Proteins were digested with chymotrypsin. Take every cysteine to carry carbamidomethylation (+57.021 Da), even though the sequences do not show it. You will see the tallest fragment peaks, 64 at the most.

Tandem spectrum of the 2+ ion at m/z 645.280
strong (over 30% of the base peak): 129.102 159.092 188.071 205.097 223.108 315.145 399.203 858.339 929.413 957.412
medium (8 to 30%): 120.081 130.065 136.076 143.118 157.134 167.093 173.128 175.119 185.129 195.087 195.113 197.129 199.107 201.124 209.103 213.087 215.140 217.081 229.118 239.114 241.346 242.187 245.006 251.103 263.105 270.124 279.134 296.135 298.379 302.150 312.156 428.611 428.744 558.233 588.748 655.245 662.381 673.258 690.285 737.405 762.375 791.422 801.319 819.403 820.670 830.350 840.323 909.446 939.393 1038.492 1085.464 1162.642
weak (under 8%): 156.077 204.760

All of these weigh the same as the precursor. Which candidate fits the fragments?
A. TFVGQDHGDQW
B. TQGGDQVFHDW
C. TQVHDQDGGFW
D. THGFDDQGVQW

D
b and y ions matched in the spectrum: 3 for A, 2 for B, 2 for C and 9 for D.

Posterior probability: 99%
Annotation:
m/z 205.097: y1+
m/z 239.114: b2+
m/z 296.135: b3+
m/z 558.233: b5+
m/z 673.258: b6+
m/z 801.319: b7+
m/z 858.339: b8+
m/z 957.412: b9+
m/z 1085.464: b10+
m/z 315.145: y2-H2O+
m/z 655.245: b6-H2O+
m/z 840.323: b8-H2O+
m/z 939.393: b9-H2O+
m/z 929.413: a9+
m/z 120.081: imm F
m/z 159.092: imm W